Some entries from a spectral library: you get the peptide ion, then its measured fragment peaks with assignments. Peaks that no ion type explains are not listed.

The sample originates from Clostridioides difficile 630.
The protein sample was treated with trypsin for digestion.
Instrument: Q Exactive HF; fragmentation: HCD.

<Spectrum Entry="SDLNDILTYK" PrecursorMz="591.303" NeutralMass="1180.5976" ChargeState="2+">
<peakList>
  <pt peak_mz="129.102" relInt="100" annotation="y1-H2O+"/>
  <pt peak_mz="130.086" relInt="45" annotation="y1-NH3+"/>
  <pt peak_mz="136.076" relInt="83" annotation="immonium Y"/>
  <pt peak_mz="147.113" relInt="89" annotation="y1+"/>
  <pt peak_mz="175.071" relInt="26" annotation="a2+"/>
  <pt peak_mz="203.066" relInt="24" annotation="b2+"/>
  <pt peak_mz="310.177" relInt="40" annotation="y2+"/>
  <pt peak_mz="343.162" relInt="45" annotation="int DLN"/>
  <pt peak_mz="411.225" relInt="78" annotation="y3+"/>
  <pt peak_mz="524.308" relInt="27" annotation="y4+"/>
  <pt peak_mz="637.387" relInt="18" annotation="y5+"/>
  <pt peak_mz="752.419" relInt="47" annotation="y6+"/>
  <pt peak_mz="866.472" relInt="76" annotation="y7+"/>
  <pt peak_mz="979.544" relInt="47" annotation="y8+"/>
</peakList>
</Spectrum>
Reliability: 99%